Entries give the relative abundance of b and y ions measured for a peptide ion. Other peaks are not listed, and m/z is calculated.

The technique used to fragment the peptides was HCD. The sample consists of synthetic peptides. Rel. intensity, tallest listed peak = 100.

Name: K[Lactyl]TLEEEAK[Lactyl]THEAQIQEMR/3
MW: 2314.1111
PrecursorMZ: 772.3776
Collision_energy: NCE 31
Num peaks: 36
175.12 41 y1
302.17 67 b2
306.16 25 y2
402.71 1 y6++
415.26 26 b3
435.20 23 y3
437.21 6 b7++
438.22 4 y7++
544.30 9 b4
563.26 21 y4
571.27 18 y9++
621.80 17 y10++
673.34 7 b5
676.34 9 y5
720.85 7 b11++
721.86 24 y11++
756.36 4 b12++
757.38 14 y12++
802.38 1 b6
804.40 23 y6
821.90 25 y13++
875.44 30 y7
886.42 47 y14++
950.94 51 y15++
1004.48 18 y8
1005.49 11 b16++
1007.48 100 y16++
1058.00 68 y17++
1073.54 1 b8
1141.54 26 y9
1242.59 31 y10
1311.64 1 b10
1442.71 9 y11
1511.72 1 b12
1513.74 3 y12
1642.79 1 y13

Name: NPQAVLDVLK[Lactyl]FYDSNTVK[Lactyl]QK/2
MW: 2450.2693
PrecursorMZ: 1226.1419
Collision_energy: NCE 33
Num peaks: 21
147.11 18 y1
212.10 26 b2
275.17 15 y2
340.16 73 b3
411.20 97 b4
475.29 100 y3
510.27 62 b5
574.36 23 y4
623.35 22 b6
675.40 14 y5
738.38 33 b7
789.45 17 y6
837.45 32 b8
876.48 46 y7
991.51 30 y8
1154.57 30 y9
1301.64 57 y10
1501.75 35 y11
1614.84 30 y12
1713.91 10 y13
1828.93 21 y14

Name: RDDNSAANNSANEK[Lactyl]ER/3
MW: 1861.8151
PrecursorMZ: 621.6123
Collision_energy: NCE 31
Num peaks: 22
175.12 100 y1
251.11 3 b4++
272.14 15 b2
304.16 37 y2
365.66 4 b7++
387.16 27 b3
409.70 33 y6++
479.70 10 b9++
504.28 23 y3
588.24 36 b5
633.32 35 y4
638.30 6 y11++
659.27 27 b6
681.82 13 y12++
730.31 37 b7
747.36 44 y5
818.40 34 y6
844.35 14 b8
905.43 22 y7
1045.43 6 b10
1116.47 5 b11
1133.52 12 y9

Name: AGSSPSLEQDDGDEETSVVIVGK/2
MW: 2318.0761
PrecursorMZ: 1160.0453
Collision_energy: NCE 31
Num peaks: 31
129.07 21 b2
147.11 7 y1
204.13 49 y2
216.10 6 b3
303.13 9 b4
303.20 100 y3
416.29 55 y4
487.21 3 b6
515.36 46 y5
600.30 20 b7
614.42 7 y6
701.46 3 y7
795.88 8 y15++
802.50 18 y8
857.40 7 b9
860.40 5 y16++
916.94 17 y17++
931.55 7 y9
972.43 6 b10
1008.98 46 y19++
1052.50 12 y20++
1060.59 30 y10
1087.45 18 b11
1232.64 14 y12
1259.50 3 b13
1347.66 14 y13
1462.69 8 y14
1705.67 3 b17
1719.79 2 y16
1832.88 15 y17
1903.80 6 b19

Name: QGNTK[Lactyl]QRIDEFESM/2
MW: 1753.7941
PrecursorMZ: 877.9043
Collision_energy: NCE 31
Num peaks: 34
150.06 79 y1
186.09 31 b2
237.09 100 y2
300.13 12 b3
401.18 7 b4
443.23 2 b7++
499.77 1 b8++
513.20 5 y4
557.29 8 b9++
601.29 3 b5
621.81 21 b10++
642.24 1 y5
677.82 9 y10++
695.34 13 b11++
728.34 5 y11++
729.35 2 b6
759.86 4 b12++
785.36 12 y12++
803.38 9 b13++
813.88 3 y13++
870.35 3 y7
885.45 10 b7
998.54 12 b8
1026.46 19 y8
1113.56 21 b9
1154.51 18 y9
1242.61 20 b10
1354.63 17 y10
1389.68 8 b11
1455.68 9 y11
1518.72 11 b12
1569.72 6 y12
1605.75 1 b13
1626.74 1 y13

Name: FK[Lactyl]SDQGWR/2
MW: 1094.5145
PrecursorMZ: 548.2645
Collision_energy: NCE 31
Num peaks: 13
175.12 12 y1
348.19 24 b2
361.20 3 y2
418.22 9 y3
435.22 5 b3
461.21 1 b7++
474.73 6 y7++
546.28 28 y4
550.25 1 b4
661.31 14 y5
678.31 1 b5
748.34 100 y6
948.45 16 y7

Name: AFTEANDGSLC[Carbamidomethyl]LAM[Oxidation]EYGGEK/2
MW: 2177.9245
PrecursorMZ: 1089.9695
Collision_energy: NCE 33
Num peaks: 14
147.11 36 y1
219.11 73 b2
276.16 12 y2
320.16 53 b3
333.18 24 y3
390.20 84 y4
449.20 24 b4
520.24 16 b5
553.26 100 y5
682.30 68 y6
829.34 56 y7
900.38 65 y8
1013.46 40 y9
1430.63 20 y13

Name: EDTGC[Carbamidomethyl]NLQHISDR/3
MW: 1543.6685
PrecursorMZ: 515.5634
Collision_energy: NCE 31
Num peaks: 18
175.12 100 y1
245.08 35 b2
290.15 5 y2
314.16 28 y5++
346.12 1 b3
377.18 64 y3
403.15 6 b4
434.74 11 y7++
490.26 30 y4
491.76 24 y8++
571.77 49 y9++
600.28 89 y10++
627.32 61 y5
650.81 6 y11++
755.38 28 y6
868.46 10 y7
982.51 6 y8
1255.54 1 b11

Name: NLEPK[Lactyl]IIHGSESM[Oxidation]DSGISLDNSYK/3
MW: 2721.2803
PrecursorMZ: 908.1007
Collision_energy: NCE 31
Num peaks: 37
147.11 8 y1
199.11 2 y3++
228.13 100 b2
256.13 1 y4++
310.18 9 y2
357.18 50 b3
397.21 11 y3
470.24 2 y8++
511.25 15 y4
542.27 2 y10++
626.28 12 y5
654.35 4 b5
739.36 9 y6
767.43 1 b6
781.34 1 y14++
826.39 40 y7
880.51 1 b7
921.89 1 y17++
939.48 12 y8
978.44 3 y18++
996.50 10 y9
1017.57 3 b8
1034.98 1 y19++
1083.53 14 y10
1135.04 3 y20++
1163.55 1 b21++
1183.56 38 y21++
1198.56 2 y11
1207.06 12 b22++
1248.08 5 y22++
1290.67 2 b11
1345.59 1 y12
1377.70 1 b12
1432.63 2 y13
1561.67 1 y14
1705.72 3 y16
1842.78 1 y17

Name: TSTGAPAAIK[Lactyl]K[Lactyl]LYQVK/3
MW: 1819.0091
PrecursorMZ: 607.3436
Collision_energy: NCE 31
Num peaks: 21
147.11 100 y1
189.09 15 b2
246.18 10 y2
269.16 10 y4++
347.16 8 b4
374.24 4 y3
418.19 8 b5
485.76 1 b10++
525.81 16 y7++
586.28 10 b7
650.39 26 y5
657.32 6 b8
701.92 11 y11++
770.40 7 b9
787.92 2 b14++
816.47 19 y14++
850.50 33 y6
970.52 25 b10
1050.62 16 y7
1163.70 1 y8
1234.74 4 y9

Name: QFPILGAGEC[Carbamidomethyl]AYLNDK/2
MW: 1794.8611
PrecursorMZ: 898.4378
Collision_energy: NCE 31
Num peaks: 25
147.11 61 y1
262.14 35 y2
276.13 81 b2
376.18 24 y3
489.27 36 y4
535.23 2 y9++
599.26 19 y11++
599.36 16 b5
652.33 34 y5
655.81 1 y12++
723.37 13 y6
727.41 1 b7
760.87 13 y14++
784.44 3 b8
883.40 30 y7
913.48 3 b9
1012.44 21 y8
1069.46 37 y9
1140.50 24 y10
1144.55 3 b11
1197.52 100 y11
1310.60 59 y12
1420.69 4 b13
1423.69 8 y13
1520.74 32 y14

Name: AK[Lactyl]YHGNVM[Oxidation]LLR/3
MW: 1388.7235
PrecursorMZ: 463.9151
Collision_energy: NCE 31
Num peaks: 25
175.12 88 y1
201.15 6 y3++
272.16 89 b2
274.66 6 y4++
286.64 28 b4++
288.20 45 y2
315.16 6 b5++
324.20 8 y5++
372.18 78 b6++
401.29 100 y3
421.71 4 b7++
435.22 1 b3
478.26 54 y8++
548.32 75 y4
559.79 44 y9++
572.28 6 b4
629.30 27 b5
647.39 32 y5
659.85 54 y10++
743.35 56 b6
761.43 23 y6
818.46 39 y7
842.42 21 b7
955.51 5 y8
989.45 5 b8

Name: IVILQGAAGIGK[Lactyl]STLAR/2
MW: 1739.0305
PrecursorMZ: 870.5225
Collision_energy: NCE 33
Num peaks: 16
175.12 20 y1
213.16 67 b2
246.16 5 y2
326.24 38 b3
439.33 7 b4
460.29 5 y4
547.32 8 y5
804.46 44 y7
917.54 9 y8
974.56 46 y9
1045.60 33 y10
1116.64 16 y11
1173.66 100 y12
1301.72 42 y13
1414.80 21 y14
1527.89 7 y15